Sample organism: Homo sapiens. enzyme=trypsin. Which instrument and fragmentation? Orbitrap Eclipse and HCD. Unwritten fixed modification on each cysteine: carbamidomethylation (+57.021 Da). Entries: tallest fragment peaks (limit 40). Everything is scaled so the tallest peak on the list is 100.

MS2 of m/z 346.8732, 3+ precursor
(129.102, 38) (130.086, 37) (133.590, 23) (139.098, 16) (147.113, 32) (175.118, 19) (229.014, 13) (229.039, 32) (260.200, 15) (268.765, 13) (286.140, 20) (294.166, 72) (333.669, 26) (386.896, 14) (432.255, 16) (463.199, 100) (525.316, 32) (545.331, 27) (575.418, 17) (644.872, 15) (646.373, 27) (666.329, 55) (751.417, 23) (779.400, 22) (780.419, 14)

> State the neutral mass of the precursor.
1037.598 Da = 3 × (m/z − 1.00728).

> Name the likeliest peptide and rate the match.
* RHVTDGLLK [confident, 99%]

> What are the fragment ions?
[(147.11, "y1"), (260.20, "y2"), (545.33, "y5"), (646.37, "y6"), (294.17, "b2"), (666.33, "b6"), (333.67, "b6++"), (129.10, "y1-H2O"), (130.09, "y1-NH3"), (286.14, "int. DGL")]

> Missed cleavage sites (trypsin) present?
Missed cleavage count: 1; located after R1.